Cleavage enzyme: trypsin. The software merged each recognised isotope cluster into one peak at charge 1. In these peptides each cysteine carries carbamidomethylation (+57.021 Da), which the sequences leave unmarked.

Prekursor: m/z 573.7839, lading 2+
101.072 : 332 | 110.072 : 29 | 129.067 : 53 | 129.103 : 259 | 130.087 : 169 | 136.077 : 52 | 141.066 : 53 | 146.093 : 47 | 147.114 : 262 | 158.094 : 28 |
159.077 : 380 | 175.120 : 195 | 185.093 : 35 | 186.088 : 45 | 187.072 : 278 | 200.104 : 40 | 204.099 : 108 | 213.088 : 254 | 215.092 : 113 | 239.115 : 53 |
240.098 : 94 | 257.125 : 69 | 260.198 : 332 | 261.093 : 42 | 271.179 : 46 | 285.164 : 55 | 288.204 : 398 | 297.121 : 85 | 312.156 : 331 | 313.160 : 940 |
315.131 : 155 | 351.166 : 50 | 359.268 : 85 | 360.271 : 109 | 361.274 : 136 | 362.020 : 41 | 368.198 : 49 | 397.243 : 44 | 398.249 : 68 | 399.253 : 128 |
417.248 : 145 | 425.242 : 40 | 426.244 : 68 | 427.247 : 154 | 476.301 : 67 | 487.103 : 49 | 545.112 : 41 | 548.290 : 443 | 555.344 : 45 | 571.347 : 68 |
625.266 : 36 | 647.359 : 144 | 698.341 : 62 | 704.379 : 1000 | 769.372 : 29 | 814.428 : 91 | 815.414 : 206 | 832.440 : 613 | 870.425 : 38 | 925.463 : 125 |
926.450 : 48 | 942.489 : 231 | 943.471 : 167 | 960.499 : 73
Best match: DAQQGVMELR
Confidence: 0.99
Next best: -
Formula: C46H79N15O17S
Bonds covered: 8 of 9
Observed mass: 1145.553 Da
Order not shown by the fragments: D1-A2
Interpreted peaks: immonium Q 101.072, y(1)-NH3 158.094, a(2) 159.077, y(1) 175.120, internal QG 186.088, b(2) 187.072, internal AQ 200.104, internal QQ 257.125, internal ME 261.093, y(2)-NH3 271.179, y(2) 288.204, b(3)-H2O 297.121, b(3) 315.131, y(3) 417.248, y(4) 548.290, y(5) 647.359, y(6) 704.379, y(7)-H2O 814.428, y(7)-NH3 815.414, y(7) 832.440, y(8)-H2O 942.489, y(8)-NH3 943.471, y(8) 960.499